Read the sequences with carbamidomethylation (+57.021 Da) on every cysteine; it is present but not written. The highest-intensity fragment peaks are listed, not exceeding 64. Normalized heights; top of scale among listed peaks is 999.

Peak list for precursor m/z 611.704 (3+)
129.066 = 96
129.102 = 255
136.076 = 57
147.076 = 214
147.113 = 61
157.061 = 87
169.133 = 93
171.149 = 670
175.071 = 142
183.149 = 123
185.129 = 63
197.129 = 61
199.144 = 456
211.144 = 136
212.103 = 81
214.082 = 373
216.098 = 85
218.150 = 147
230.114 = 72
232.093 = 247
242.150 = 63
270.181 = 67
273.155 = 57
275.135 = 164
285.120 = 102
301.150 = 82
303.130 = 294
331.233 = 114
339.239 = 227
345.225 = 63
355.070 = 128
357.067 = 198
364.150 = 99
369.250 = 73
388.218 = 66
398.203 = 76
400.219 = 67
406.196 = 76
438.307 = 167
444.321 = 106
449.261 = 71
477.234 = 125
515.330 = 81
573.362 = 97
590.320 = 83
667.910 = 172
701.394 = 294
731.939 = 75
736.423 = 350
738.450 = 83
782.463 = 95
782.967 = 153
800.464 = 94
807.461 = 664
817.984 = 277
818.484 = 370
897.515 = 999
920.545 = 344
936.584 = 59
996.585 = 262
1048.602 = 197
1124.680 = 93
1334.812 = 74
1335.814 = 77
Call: VVATGAPIKVPVGEAVLGR (confident, 99%)
Mods: none
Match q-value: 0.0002
From protein: ATP synthase subunit beta (atpD, B9L7Y7)
Neutral mass: 1832.090 Da
Order not shown by the fragments: G5-A6, P7-I8, G13-E14, A15-V16, L17-R19
Marked peaks:
y9 897.515
a2 171.149
b2 199.144
y17++ M+1 818.484
b16-NH3++ 736.423
y7 701.394
y17++ 817.984
y10 996.585
PIK internal 339.239
y13++ 667.910
PIKV internal 438.307
y16++ M+1 782.967
y16++ 782.463
y8 800.464
y11 1124.680
ATGA internal 301.150
ATG-H2O internal 212.103
y5 515.330
y13 M+1 1335.814
y15++ 731.939
y13 1334.812
ATG internal 230.114
y9++ 449.261
b3 270.181
y3 345.225
b10 936.584
Apparently also in the isolation window: SSGALAYELLAK/2 at m/z 611.84, with y1 147.113, b2 175.071, y2 218.150, b3 232.093, b4 303.130, y3 331.233, y4 444.321, y5 573.362, y7 807.461, y8 920.545, y10 1048.602

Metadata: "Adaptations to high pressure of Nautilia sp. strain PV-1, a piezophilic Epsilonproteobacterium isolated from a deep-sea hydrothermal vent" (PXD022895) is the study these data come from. The sample was taken from Nautilia sp. PV-1. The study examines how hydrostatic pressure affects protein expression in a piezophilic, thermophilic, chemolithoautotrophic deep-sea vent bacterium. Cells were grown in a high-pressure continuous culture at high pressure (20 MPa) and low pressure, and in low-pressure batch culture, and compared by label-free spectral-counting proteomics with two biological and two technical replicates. The sample: strain: PV-1; material: cells; genome: NZ_CP026530. Digest: trypsin. For these measurements the instrument was Q Exactive HF.